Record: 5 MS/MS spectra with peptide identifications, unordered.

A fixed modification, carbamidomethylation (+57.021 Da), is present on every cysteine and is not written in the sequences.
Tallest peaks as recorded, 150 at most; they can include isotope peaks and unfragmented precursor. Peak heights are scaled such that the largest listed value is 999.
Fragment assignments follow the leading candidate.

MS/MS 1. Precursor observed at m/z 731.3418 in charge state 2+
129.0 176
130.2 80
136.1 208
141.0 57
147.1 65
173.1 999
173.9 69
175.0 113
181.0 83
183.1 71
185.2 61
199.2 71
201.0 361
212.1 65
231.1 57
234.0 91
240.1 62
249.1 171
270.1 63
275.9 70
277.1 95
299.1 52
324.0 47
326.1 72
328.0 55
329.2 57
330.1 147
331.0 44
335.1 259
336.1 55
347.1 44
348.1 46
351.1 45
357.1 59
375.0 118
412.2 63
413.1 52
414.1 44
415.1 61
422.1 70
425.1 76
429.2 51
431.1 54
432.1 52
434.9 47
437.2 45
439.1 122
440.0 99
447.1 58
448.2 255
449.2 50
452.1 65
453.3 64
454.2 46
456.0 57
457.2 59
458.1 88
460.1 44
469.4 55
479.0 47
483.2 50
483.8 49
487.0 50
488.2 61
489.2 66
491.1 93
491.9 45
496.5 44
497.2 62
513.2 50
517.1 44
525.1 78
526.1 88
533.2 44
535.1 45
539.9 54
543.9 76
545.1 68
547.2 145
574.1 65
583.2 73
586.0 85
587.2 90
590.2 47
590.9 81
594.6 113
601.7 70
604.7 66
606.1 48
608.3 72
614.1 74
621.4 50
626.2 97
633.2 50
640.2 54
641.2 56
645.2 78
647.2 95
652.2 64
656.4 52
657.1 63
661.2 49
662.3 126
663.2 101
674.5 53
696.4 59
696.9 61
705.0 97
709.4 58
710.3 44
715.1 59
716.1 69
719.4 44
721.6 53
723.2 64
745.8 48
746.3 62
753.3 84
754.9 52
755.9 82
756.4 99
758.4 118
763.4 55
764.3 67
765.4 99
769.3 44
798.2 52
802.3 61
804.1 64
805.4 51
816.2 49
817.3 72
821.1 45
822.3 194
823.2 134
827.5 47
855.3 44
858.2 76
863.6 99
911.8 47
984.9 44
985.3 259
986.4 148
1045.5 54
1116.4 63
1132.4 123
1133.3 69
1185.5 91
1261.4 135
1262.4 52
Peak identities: 129.0: y1-18, 136.1: imm. Y, 147.1: y1, 173.1: a2, 183.1: b2-18, 201.0: b2, 330.1: b3, 335.1: y3, 431.1: y4-17, 448.2: y4, 547.2: y5, 640.2: b5, 645.2: y6-17, 662.3: y6, 822.3: y7, 985.3: y8, 986.4: y8 isotope, 1132.4: y9, 1133.3: y9 isotope, 1261.4: y10, 1262.4: y10 isotope
Peptide matches:
* SIEFYCDVLGMK | 0.99
Mass error: +0.7 ppm

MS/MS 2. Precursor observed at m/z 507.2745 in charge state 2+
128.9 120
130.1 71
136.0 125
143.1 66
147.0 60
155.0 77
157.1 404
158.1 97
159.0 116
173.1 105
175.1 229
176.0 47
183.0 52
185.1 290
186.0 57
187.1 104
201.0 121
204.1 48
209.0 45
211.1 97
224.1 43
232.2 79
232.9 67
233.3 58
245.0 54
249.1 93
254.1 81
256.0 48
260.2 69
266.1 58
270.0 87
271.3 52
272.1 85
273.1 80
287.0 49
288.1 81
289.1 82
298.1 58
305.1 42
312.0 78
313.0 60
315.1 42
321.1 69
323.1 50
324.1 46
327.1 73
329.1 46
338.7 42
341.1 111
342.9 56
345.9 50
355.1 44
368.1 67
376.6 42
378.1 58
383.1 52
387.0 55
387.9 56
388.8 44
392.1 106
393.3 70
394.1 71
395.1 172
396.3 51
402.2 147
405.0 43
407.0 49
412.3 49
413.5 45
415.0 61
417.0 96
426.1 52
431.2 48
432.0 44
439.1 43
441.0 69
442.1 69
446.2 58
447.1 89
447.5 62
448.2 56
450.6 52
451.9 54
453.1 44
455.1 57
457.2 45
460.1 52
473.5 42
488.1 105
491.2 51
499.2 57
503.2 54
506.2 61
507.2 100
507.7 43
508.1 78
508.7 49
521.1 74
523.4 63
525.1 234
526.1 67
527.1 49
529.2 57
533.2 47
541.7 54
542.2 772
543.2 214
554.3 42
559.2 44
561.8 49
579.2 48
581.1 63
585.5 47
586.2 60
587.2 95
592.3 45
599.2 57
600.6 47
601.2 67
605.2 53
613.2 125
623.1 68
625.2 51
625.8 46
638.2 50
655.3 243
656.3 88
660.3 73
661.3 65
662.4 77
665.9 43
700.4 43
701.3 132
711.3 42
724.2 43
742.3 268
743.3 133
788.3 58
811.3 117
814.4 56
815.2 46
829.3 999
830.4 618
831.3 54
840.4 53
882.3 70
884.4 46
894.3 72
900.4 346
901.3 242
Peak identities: 136.0: imm. Y, 157.1: a2, 175.1: y1, 185.1: b2, 254.1: b3-18, 272.1: b3, 341.1: b4-18, 395.1: y3, 396.3: y3 isotope, 542.2: y4, 543.2: y4 isotope, 655.3: y5, 656.3: y5 isotope, 742.3: y6, 743.3: y6 isotope, 829.3: y7, 830.4: y7 isotope, 882.3: y8-18, 900.4: y8, 901.3: y8 isotope
Peptide matches:
* LASSIFGYR | 0.99
Mass error: +0.3 ppm

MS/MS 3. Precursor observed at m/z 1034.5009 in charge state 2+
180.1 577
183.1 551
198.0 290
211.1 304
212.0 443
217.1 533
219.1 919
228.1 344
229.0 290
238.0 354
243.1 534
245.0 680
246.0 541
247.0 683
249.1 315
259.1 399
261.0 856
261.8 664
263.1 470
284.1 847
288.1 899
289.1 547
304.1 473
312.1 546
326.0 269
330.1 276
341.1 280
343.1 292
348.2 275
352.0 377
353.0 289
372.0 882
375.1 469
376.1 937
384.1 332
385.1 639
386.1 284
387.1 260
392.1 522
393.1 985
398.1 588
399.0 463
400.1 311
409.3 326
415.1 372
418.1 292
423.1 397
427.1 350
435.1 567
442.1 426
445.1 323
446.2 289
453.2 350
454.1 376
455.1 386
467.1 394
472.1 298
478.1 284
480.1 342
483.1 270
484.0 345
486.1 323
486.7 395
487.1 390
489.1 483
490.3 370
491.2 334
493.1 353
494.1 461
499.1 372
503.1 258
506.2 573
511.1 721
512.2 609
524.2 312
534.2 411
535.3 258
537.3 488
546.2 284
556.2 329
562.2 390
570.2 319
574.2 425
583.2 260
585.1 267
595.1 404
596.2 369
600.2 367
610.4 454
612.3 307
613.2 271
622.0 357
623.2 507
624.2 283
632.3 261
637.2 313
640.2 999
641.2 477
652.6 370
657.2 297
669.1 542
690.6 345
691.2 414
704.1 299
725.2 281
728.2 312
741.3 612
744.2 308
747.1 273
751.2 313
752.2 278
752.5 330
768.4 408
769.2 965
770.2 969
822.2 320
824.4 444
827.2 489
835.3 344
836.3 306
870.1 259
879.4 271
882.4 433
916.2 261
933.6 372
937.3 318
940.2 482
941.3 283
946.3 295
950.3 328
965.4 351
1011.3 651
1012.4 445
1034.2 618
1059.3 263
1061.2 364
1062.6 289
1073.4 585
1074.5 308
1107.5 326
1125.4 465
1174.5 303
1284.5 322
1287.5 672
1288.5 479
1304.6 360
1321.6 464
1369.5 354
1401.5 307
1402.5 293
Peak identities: 219.1: a2, 247.0: b2, 304.1: b3, 393.1: y3, 506.2: y4, 835.3: b8, 1062.6: b10
Peptide matches:
* VFGFTPADNLEELEIM[+15.9949]NL | 0.90
Mass error: +0.1 ppm

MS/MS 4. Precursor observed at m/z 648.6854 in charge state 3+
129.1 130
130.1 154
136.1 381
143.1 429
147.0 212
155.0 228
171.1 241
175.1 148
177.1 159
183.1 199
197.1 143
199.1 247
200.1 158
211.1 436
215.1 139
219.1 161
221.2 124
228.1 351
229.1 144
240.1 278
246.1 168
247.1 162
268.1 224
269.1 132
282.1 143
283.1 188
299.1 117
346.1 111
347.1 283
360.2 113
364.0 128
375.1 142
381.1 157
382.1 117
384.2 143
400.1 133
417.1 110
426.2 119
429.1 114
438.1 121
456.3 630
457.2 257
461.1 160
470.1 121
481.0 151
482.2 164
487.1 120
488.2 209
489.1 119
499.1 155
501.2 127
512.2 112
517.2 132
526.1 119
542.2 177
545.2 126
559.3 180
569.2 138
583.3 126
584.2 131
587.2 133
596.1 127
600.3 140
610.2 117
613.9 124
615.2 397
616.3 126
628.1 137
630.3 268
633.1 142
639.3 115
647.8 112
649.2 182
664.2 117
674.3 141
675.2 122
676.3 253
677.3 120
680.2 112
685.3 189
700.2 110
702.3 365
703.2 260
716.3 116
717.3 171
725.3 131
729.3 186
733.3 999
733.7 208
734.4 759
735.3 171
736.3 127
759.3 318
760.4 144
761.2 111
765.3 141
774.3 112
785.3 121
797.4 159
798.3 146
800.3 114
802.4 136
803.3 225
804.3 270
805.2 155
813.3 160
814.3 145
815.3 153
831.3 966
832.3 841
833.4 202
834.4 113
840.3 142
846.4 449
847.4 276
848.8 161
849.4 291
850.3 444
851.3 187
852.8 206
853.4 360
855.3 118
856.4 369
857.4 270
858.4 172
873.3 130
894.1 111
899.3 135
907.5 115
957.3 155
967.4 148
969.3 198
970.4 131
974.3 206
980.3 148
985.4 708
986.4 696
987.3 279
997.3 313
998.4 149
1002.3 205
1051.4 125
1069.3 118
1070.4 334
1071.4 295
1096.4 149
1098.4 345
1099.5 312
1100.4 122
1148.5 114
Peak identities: 136.1: imm. Y, 147.0: y1, 228.1: y2-18, 246.1: y2, 381.1: b3-18, 456.3: y4, 457.2: y4 isotope, 615.2: b5, 616.3: b5 isotope, 676.3: y6, 677.3: y6 isotope, 685.3: b6-17, 702.3: b6, 716.3: y7-17 or y14^2, 733.3: y7, 813.3: b7-18, 831.3: b7, 846.4: y8, 847.4: y8 isotope, 850.3: b16^2, 985.4: b9, 1098.4: b10
Peptide matches:
* EIRDTSEPGLLGGYPLVK | 0.99
Mass error: -1.0 ppm

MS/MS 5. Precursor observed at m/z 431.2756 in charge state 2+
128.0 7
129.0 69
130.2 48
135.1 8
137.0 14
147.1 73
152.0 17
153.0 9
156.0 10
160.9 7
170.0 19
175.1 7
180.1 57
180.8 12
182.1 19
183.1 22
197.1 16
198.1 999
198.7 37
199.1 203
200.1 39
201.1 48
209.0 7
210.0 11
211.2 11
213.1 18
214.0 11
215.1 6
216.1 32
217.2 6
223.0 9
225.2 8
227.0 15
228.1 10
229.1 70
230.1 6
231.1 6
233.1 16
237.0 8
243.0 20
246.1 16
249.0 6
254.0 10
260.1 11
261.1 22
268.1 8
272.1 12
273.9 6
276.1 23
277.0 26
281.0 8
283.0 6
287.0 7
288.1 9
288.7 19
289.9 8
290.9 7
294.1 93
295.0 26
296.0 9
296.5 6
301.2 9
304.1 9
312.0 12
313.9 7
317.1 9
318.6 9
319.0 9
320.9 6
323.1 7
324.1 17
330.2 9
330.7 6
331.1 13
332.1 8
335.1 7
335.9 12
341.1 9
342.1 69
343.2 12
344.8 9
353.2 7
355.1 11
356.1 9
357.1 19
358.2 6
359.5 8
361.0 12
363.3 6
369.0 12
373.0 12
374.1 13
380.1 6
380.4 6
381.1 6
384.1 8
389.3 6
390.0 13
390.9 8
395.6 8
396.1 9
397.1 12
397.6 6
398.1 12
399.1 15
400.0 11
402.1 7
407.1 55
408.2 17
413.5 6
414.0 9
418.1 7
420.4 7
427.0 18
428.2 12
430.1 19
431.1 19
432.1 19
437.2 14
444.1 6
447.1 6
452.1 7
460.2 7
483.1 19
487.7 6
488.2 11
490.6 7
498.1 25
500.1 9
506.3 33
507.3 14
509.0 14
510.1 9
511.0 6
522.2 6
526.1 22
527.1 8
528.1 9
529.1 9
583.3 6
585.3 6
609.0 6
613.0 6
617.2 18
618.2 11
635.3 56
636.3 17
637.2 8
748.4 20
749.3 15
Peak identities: 129.0: y1-18, 147.1: y1, 276.1: y2-18, 277.0: y2-17, 294.1: y2, 407.1: y3, 408.2: y3 isotope, 506.3: y4, 507.3: y4 isotope, 635.3: y5, 636.3: y5 isotope, 748.4: y6
Peptide matches:
* LIEVLFK | 0.99
Mass error: -0.6 ppm

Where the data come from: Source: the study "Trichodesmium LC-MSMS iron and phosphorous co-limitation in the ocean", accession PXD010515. The material is from Trichodesmium erythraeum IMS101. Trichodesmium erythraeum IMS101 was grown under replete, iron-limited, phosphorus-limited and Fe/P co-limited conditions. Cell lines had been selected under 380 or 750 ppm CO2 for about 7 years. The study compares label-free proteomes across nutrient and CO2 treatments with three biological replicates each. Protein cleavage by trypsin. What were the spectra measured on? Orbitrap Fusion. The fragment scans are low resolution (about ±0.5 m/z).